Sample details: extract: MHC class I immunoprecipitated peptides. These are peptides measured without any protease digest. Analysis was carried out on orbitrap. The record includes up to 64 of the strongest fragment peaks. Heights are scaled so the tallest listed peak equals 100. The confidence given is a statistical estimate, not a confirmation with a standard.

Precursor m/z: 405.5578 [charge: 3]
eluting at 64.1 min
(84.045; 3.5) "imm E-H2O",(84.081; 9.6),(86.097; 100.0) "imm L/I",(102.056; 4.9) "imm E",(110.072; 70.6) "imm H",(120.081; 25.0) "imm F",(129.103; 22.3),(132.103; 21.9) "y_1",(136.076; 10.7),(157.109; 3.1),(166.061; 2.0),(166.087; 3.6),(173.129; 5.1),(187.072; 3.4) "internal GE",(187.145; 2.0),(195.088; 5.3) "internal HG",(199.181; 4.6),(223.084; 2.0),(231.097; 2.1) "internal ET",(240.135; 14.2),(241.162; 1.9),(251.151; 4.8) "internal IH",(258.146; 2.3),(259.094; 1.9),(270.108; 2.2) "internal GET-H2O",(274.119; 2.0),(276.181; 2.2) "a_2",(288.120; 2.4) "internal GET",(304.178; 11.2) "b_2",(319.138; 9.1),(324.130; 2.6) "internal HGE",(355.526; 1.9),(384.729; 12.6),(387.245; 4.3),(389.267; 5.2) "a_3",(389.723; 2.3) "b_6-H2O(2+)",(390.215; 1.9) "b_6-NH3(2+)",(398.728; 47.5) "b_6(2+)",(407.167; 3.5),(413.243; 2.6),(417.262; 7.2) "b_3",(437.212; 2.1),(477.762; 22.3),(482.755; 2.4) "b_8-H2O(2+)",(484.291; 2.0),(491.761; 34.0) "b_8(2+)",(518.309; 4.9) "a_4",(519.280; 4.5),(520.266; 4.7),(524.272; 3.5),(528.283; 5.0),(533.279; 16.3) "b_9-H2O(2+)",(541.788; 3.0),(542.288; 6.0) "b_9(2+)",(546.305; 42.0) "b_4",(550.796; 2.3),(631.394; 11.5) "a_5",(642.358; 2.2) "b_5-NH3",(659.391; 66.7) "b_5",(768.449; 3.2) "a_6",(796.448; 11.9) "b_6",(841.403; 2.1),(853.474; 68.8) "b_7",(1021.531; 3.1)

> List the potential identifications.
RFLEIHGETI - 99%

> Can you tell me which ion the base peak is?
Assignment for m/z 86.097: imm L/I, i.e. the immonium ion of leucine or isoleucine.

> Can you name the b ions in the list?
b2, b3, b4, b5, b6, b7, b8 and b9.

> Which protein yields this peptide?
Ganglioside-induced differentiation-associated protein 2 (GDAP2, Q9NXN4), residues 191 to 200.